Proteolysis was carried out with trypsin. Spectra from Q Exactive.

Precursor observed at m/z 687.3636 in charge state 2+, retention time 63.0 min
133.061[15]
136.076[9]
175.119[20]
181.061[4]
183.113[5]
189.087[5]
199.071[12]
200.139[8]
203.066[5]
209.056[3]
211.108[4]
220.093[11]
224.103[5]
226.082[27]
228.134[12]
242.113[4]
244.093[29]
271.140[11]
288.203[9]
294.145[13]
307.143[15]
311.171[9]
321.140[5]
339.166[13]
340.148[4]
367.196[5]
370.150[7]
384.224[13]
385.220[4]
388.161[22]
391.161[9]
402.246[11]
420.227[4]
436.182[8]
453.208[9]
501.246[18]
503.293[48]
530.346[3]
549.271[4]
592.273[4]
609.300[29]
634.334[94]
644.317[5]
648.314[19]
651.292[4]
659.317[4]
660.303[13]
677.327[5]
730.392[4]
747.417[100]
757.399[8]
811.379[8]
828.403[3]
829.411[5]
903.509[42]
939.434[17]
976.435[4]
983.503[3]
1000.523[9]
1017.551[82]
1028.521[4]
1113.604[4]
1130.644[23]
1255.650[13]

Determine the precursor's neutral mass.
1372.713 Da. Working: subtract the proton mass 1.00728 from the m/z, then multiply by 2.

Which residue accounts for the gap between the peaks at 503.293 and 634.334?
The distance between the peaks is 131.041, which fits the residue mass of methionine (M), 131.040.

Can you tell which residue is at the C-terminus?
R, arginine.

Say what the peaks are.
y1 +R at 175.119, y2 +L at 288.203, y3 +N at 402.246, y4 +T at 503.293, y5 +M at 634.334, y6 +L at 747.417, y7 +K(fo) at 903.509, y8 +N at 1017.551, y9 +L at 1130.644, b2 +EN at 244.093, y3-NH3 at 385.220, y6-NH3 at 730.392, y8-NH3 at 1000.523, y9-NH3 at 1113.604, b2-H2O at 226.082, b3-H2O at 339.166, b3-NH3 at 340.148, b4-H2O at 453.208, b5-H2O at 609.300, NL-CO internal at 200.139, NL internal at 228.134, NK(fo) internal at 271.140, LNK(fo) internal at 384.224

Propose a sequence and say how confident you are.
1) ENLNK(fo)LMTNLR (confidence 0.90)

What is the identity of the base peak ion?
Identity of m/z 747.417: y6 - the last 6 residues (LMTNLR), charge 1+.

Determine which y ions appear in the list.
y1, y2, y3, y4, y5, y6, y7, y8 and y9.

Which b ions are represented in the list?
b2.

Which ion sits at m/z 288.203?
At m/z 288.203 the ion is y2, which denotes the last 2 residues (LR), charge 1+.